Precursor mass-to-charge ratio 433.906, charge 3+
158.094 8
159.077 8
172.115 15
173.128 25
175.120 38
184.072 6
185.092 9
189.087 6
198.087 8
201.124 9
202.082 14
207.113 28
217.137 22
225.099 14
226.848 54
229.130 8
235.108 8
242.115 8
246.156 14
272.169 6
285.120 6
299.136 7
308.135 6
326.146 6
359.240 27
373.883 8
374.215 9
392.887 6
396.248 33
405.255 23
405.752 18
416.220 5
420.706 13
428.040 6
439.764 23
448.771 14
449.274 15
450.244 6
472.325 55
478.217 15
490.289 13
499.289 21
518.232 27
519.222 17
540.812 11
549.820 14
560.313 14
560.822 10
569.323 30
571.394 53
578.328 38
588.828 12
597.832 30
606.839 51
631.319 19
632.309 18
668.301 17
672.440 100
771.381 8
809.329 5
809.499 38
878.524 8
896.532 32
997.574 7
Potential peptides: {"SGGTTSHTVILAR": "near certain, 99%"}
Modified residues: none; Chemical formula: C54H94N18O19; Monoisotopic mass: 1298.6943 Da; Share of listed intensity explained: 67%; Bonds covered: 12 of 12; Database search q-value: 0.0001; Protein's organism: Escherichia coli; Neutral mass: 1298.696 Da; Order taken from the database: none
Fragment assignments:
175.12: y1+
246.16: y2+
359.24: y3+
472.33: y4+
571.39: y5+
672.44: y6+
809.50: y7+
405.26: y7++
896.53: y8+
448.77: y8++
997.57: y9+
499.29: y9++
549.82: y10++
578.33: y11++
606.84: y12++
202.08: b3+
158.09: y1-NH3+
229.13: y2-NH3+
396.25: y7-H2O++
878.52: y8-H2O+
439.76: y8-H2O++
490.29: y9-H2O++
540.81: y10-H2O++
569.32: y11-H2O++
597.83: y12-H2O++
184.07: b3-H2O+
285.12: b4-H2O+
159.08: GT internal
173.13: TV-CO internal
189.09: TS internal
201.12: TV internal
225.10: SH internal
308.14: TSH-H2O internal
326.15: TSH internal
449.27: y8++ M+1

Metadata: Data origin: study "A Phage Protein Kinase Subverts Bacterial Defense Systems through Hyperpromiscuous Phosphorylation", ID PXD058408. The sample was taken from Escherichia coli. Sample details: material: cells. Proteolytic enzyme: trypsin. Peptides were fragmented with HCD.